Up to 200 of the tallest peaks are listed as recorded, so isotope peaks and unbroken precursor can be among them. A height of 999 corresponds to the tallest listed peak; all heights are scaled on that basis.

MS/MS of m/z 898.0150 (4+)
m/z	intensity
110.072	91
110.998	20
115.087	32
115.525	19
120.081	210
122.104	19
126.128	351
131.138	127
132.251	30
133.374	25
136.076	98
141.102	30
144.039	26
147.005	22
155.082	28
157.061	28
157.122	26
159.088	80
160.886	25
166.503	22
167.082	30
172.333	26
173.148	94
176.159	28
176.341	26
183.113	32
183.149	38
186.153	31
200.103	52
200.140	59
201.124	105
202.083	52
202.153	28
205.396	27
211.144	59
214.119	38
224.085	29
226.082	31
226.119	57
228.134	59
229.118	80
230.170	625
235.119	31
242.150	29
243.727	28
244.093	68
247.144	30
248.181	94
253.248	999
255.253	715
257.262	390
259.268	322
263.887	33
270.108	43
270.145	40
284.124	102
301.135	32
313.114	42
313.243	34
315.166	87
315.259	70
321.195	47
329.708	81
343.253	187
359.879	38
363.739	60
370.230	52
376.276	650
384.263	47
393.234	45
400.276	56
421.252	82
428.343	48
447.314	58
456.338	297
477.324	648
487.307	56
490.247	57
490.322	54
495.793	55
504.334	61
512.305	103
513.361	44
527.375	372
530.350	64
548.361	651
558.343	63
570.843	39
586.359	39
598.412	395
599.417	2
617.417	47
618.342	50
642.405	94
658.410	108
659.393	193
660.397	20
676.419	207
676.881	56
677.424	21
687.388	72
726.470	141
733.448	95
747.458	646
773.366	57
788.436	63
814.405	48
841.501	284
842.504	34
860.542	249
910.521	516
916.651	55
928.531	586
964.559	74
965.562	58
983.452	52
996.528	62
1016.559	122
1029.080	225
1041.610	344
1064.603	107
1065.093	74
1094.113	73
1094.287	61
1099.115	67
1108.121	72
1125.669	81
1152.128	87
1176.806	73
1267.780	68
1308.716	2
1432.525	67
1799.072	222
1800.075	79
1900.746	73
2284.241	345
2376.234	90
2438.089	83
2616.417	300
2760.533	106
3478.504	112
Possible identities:
1. [+229.1629]-LIAAQDSLVETAK[+229.1629]EEASSLSNIIAQATK[+229.1629] [99%]
Modifications: a TMT 6/10/11-plex tag on the N-terminus, a TMT 6/10/11-plex tag on K13 and a TMT 6/10/11-plex tag on K28
Formula: C148[13C]12H273N36[15N]3O52
Mass error: +2.2 ppm
Explained intensity: 59%
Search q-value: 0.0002
Neutral mass: 3588.031 Da
Residues whose order the peaks leave open: V9-K13, S18-N21
Annotated peaks:
126.128  tag reporter
131.138  tag reporter
183.113  int(SL-H2O)
200.103  int(AQ)
200.140  int(NI-CO)
201.124  int(SL)
202.083  int(SN)
228.134  int(NI)
229.118  int(VE)
230.170  cleaved tag
244.093  int(QD)
315.166  int(LSN)
315.259  a(1)
329.708  y(4)-H2O++
343.253  b(1)
376.276  y(1)
428.343  a(2)
456.338  b(2)
477.324  y(2)
487.307  int(K[+229.1629]E)
527.375  b(3)
530.350  y(3)-H2O
548.361  y(3)
558.343  int(AK[+229.1629]E)
598.412  b(4)
599.417  b(4) iso1
658.410  y(4)-H2O
659.393  y(4)-NH3
660.397  y(4)-NH3 iso1
676.419  y(4)
677.424  y(4) iso1
687.388  int(AK[+229.1629]EE)
726.470  b(5)
747.458  y(5)
841.501  b(6)
842.504  b(6) iso1
860.542  y(6)
910.521  b(7)-H2O
928.531  b(7)
964.559  b(14)++
1029.080  b(15)++
1041.610  b(8)
1064.603  b(16)++
1099.115  b(17)-H2O++
1108.121  b(17)++
1308.716  b(21)++
1799.072  b(13)
1800.075  b(13) iso1
2284.241  b(18)-H2O
2616.417  b(21)

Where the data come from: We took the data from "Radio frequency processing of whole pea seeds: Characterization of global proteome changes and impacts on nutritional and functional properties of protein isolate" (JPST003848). Species sampled: Lathyrus oleraceus subsp. oleraceus. Experimental condition: material: seed protein isolate. Proteins were cut into peptides with trypsin. The mass spectrometer was Q Exactive.